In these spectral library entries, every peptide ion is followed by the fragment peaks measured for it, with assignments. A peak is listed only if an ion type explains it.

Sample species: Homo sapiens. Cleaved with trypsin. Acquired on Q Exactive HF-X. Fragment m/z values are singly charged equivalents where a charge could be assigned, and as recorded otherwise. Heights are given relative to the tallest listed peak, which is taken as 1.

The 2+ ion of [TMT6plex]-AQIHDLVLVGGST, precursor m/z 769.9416
• ion 101.07: 0.02 = immonium Q
• ion 110.07: 0.07 = immonium H
• ion 185.16: 0.02 = LV-CO internal
• ion 189.09: 0.02 = y2-H2O
• ion 207.10: 0.01 = y2
• ion 213.16: 0.02 = LV internal
• ion 214.12: 0.01 = VGG internal
• ion 229.12: 0.01 = DL internal
• ion 230.17: 0.24 = cleaved tag
• ion 253.09: 0.02 = HD internal
• ion 303.13: 0.02 = y4-H2O
• ion 429.27: 0.05 = b2
• ion 514.36: 0.02 = a3
• ion 542.35: 0.07 = b3
• ion 651.41: 0.04 = a4
• ion 679.41: 0.12 = b4
• ion 794.44: 1.00 = b5
• ion 879.52: 0.16 = a6
• ion 907.52: 0.62 = b6
• ion 978.59: 0.13 = a7
• ion 1006.59: 0.26 = b7
• ion 1119.67: 0.03 = b8
Match confidence: 99%

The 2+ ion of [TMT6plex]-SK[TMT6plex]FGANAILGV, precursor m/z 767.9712
• ion 120.08: 0.04 = immonium F
• ion 143.12: 0.02 = LG-CO internal
• ion 158.09: 0.01 = AN-CO internal
• ion 171.11: 0.03 = LG internal
• ion 175.11: 0.03 = y2
• ion 186.09: 0.01 = AN internal
• ion 199.18: 0.02 = IL-CO internal
• ion 227.18: 0.01 = IL internal
• ion 230.17: 0.29 = cleaved tag
• ion 288.19: 0.02 = y3
• ion 299.17: 0.01 = NAI internal
• ion 317.20: 0.01 = b1
• ion 821.53: 0.02 = b3
• ion 878.55: 0.03 = b4
• ion 921.59: 0.05 = a5
• ion 949.59: 0.08 = b5
• ion 1035.64: 0.11 = a6
• ion 1063.63: 0.87 = b6
• ion 1106.67: 0.47 = a7
• ion 1134.67: 1.00 = b7
• ion 1219.76: 0.15 = a8
• ion 1230.72: 0.02 = b8-NH3
• ion 1247.75: 0.26 = b8
• ion 1360.84: 0.05 = b9
• ion 1417.86: 0.02 = b10
Match confidence: 99%

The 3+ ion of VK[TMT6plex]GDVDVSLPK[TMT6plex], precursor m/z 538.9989
• ion 159.11: 0.02 = VS-CO internal
• ion 169.10: 0.02 = VS-H2O internal
• ion 173.06: 0.01 = GD internal
• ion 173.13: 0.03 = SL-CO internal
• ion 187.11: 0.11 = VS internal
• ion 201.12: 0.02 = SL internal
• ion 215.10: 0.07 = DV internal
• ion 229.17: 0.02 = b2++
• ion 230.17: 0.38 = cleaved tag
• ion 237.17: 0.11 = y2++
• ion 272.12: 0.02 = GDV internal
• ion 284.12: 0.04 = DVS-H2O internal
• ion 302.13: 0.01 = DVS internal
• ion 315.20: 0.08 = b4++
• ion 376.28: 0.34 = y1
• ion 387.15: 0.03 = GDVD internal
• ion 415.29: 0.02 = K[TMT6plex]G internal
• ion 457.33: 0.07 = b2
• ion 473.33: 1.00 = y2
• ion 514.36: 0.02 = b3
• ion 530.31: 0.12 = K[TMT6plex]GD internal
• ion 586.41: 0.04 = y3
• ion 629.38: 0.27 = b4
• ion 673.45: 0.10 = y4
• ion 700.46: 0.04 = a5
• ion 728.45: 0.04 = b5
• ion 772.51: 0.01 = y5
• ion 815.48: 0.01 = a6
• ion 843.48: 0.22 = b6
• ion 942.55: 0.01 = b7
• ion 1011.57: 0.06 = b8-H2O
• ion 1029.58: 0.01 = b8
Match confidence: 99%